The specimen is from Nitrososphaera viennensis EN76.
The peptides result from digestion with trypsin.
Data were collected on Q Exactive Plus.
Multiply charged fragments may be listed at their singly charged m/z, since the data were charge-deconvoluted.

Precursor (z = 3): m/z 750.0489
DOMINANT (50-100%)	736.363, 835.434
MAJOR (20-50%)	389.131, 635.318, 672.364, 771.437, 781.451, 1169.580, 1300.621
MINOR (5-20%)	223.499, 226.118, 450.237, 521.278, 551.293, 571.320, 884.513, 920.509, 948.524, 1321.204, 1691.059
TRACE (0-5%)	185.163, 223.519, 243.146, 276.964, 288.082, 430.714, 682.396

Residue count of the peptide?
21 amino acid residues.

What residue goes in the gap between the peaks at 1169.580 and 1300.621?
Delta = 131.041; match: methionine (M) (residue mass 131.040).

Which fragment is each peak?
b2-17 = 226.12; b2 = 243.15; internal-GDD = 288.08; internal-TGDD = 389.13; y4 = 450.24; y5 = 521.28; b5-18 = 551.29; y6-64 = 571.32; y6 = 635.32; y7-64 = 672.36; b6 = 682.40; y7 = 736.36; y8-64 = 771.44; b7 = 781.45; y8 = 835.43; y9 = 948.52; b11 = 1169.58; b12 = 1300.62

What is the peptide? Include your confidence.
KNPQTLVTGDDMLVTNAGM(ox)VK
Estimated confidence: confident
Runners-up: none

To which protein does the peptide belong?
Enolase (eno, A0A060HIS3), residues 298 to 318.

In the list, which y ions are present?
y4, y5, y6, y7, y8 and y9.